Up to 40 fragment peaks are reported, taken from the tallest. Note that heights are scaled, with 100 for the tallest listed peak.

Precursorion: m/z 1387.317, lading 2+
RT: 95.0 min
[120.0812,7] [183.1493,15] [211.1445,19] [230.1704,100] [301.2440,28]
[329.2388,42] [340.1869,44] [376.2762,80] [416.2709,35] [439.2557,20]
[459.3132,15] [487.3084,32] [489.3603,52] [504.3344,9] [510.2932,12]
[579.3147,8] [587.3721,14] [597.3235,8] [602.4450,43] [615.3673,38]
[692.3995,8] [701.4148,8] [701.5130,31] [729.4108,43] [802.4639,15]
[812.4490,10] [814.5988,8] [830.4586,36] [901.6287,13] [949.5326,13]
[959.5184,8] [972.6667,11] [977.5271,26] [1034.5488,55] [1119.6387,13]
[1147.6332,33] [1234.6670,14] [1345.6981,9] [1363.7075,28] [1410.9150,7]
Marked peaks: [(376.2762, "y1"), (489.3603, "y2"), (602.4450, "y3"), (701.5130, "y4"), (814.5988, "y5"), (901.6287, "y6"), (972.6667, "y7"), (1410.9150, "y11"), (329.2388, "b1"), (416.2709, "b2"), (487.3084, "b3"), (615.3673, "b4"), (729.4108, "b5"), (830.4586, "b6"), (977.5271, "b7"), (1034.5488, "b8"), (1147.6332, "b9"), (1234.6670, "b10"), (1363.7075, "b11"), (812.4490, "b6-H2O"), (959.5184, "b7-H2O"), (1345.6981, "b11-H2O"), (301.2440, "a1"), (459.3132, "a3"), (587.3721, "a4"), (701.4148, "a5"), (802.4639, "a6"), (949.5326, "a7"), (1119.6387, "a9"), (183.1493, "internal PL-CO"), (211.1445, "internal PL"), (340.1869, "internal EPL"), (439.2557, "internal PLEV"), (510.2932, "internal PLEVA"), (597.3235, "internal PLEVAS"), (120.0812, "Imm-F"), (230.1704, "intact tag")]
ID: (+229.16)-VSAQNTFGISEPLEVASIVIIK(+229.16) [secure, 99%]
Theoretical neutral mass: 2772.6043 Da | Matched intensity: 98% | Backbone bonds with an ion: 18 of 21 | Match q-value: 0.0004 | Precursor neutral mass: 2772.619 Da

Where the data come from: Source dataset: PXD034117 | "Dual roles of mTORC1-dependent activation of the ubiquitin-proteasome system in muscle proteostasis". The biological source of the sample is Mus musculus. The sample: material: skeletal muscle. The digest was prepared with trypsin. Tandem mass spectra were obtained on Q Exactive HF.